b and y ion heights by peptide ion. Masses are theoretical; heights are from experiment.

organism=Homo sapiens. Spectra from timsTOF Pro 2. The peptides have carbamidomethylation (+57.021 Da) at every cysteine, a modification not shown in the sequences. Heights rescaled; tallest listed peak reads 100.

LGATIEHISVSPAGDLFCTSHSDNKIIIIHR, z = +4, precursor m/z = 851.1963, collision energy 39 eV
418.237 71 b8^2+
425.262 63 y3
554.803 72 b11^2+
638.848 80 b13^2+
651.430 32 y5
764.514 100 y6
920.978 63 y15^2+
922.499 65 b9
1063.544 82 y18^2+
1147.589 34 y20^2+

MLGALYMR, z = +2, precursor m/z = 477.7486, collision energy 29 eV
469.223 41 y3
582.307 90 y4
653.344 20 y5
710.365 100 y6
823.449 49 y7

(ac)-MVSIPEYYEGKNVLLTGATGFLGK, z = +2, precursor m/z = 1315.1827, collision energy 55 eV
473.243 23 b4
521.308 75 y5
622.356 27 y6
851.462 57 y9
862.401 100 b7
1077.630 30 y11

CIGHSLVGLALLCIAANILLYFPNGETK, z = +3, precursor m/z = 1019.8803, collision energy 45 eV
434.225 79 y4
469.250 53 b9^2+
504.768 35 b10^2+
561.310 23 b11^2+
617.852 100 b12^2+
645.320 88 y6
668.318 46 b6
697.868 63 b13^2+
767.387 46 b7
789.928 63 b15^2+
792.389 26 y7
882.468 44 b17^2+
939.010 39 b18^2+
955.452 19 y8
1052.094 98 b20^2+
1121.614 60 b11
1181.620 37 y10
1234.698 37 b12
1394.728 18 b13
1479.784 39 y13
1649.887 40 b16

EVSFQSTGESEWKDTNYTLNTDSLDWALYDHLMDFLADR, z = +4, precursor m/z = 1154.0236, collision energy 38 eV
463.219 28 b4
559.277 58 y9^2+
591.277 62 b5
621.336 35 y5
678.309 65 b6
856.376 80 b15^2+
867.403 31 y7
913.397 80 b16^2+
940.935 12 y15^2+
965.421 100 b9
980.487 63 y8
994.929 62 b17^2+
1045.453 88 b18^2+
1098.507 89 y18^2+
1101.995 31 b19^2+
1149.031 54 y19^2+
1159.016 12 b20^2+
1206.052 31 y20^2+
1232.573 12 y10
1262.594 81 y21^2+
1313.118 47 y22^2+
1394.650 12 y23^2+
1395.636 12 y11

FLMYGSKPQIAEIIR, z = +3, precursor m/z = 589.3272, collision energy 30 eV
261.160 54 b2
288.203 50 y2
470.285 78 y8^2+
534.332 61 y9^2+
601.367 90 y5
606.359 40 y11^2+
687.891 85 y12^2+
753.411 51 y13^2+
809.953 42 y14^2+
842.509 28 y7
939.562 100 y8
1067.657 15 y9

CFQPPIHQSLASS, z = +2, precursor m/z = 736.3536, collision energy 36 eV
264.119 25 y3
308.106 100 b2
436.165 99 b3
464.235 10 y5
743.354 25 b6
842.437 69 y8
880.413 65 b7
939.489 9 y9
1008.472 11 b8
1036.542 66 y10
1095.504 40 b9
1208.588 9 b10
1279.625 23 b11
1311.669 9 y12

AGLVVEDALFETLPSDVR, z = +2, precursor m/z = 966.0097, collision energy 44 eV
242.150 8 b3
274.187 47 y2
341.218 21 b4
389.214 9 y3
440.287 20 b5
476.246 7 y4
569.329 7 b6
573.299 100 y5
684.356 14 b7
686.383 11 y6
755.393 12 b8
787.431 21 y7
868.477 14 b9
916.473 16 y8
1015.546 14 b10
1063.542 21 y9
1144.589 3 b11
1176.626 35 y10
1245.636 14 b12
1247.663 9 y11
1358.720 3 b13
1362.690 7 y12
1491.733 8 y13
1590.801 13 y14

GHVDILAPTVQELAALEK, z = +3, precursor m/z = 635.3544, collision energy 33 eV
276.155 21 y2
294.156 54 b3
318.179 25 b6^2+
389.239 31 y3
409.183 53 b4
452.748 20 b9^2+
460.277 38 y4
500.787 8 y9^2+
522.267 100 b5
531.314 7 y5
551.311 31 y10^2+
599.838 32 y11^2+
635.351 76 b6
635.356 28 y12^2+
644.398 20 y6
706.388 48 b7
758.412 16 b15^2+
773.440 27 y7
803.441 17 b8
879.475 19 b17^2+
901.499 54 y8
904.489 25 b9
1000.567 16 y9
1003.557 39 b10
1101.615 9 y10
1198.668 34 y11
1260.658 7 b12

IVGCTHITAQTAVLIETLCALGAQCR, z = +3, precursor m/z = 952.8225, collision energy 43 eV
335.150 31 y2
463.208 97 y3
468.213 18 y8^2+
534.245 48 y4
541.277 63 b10^2+
575.279 11 y10^2+
591.267 100 y5
591.800 33 b11^2+
627.319 8 b12^2+
639.800 21 y11^2+
668.318 8 b6
676.853 36 b13^2+
704.351 49 y6
733.395 18 b14^2+
775.388 29 y7
781.403 33 b7
854.459 42 b16^2+
904.982 19 b17^2+
935.419 33 y8
953.487 8 b9
1038.532 23 y19^2+
1048.503 40 y9
1081.546 18 b10
1149.550 26 y10
1253.631 46 b12
1278.593 8 y11
1352.699 10 b13
1391.677 31 y12
1465.783 18 b14
1504.761 17 y13
1578.867 17 b15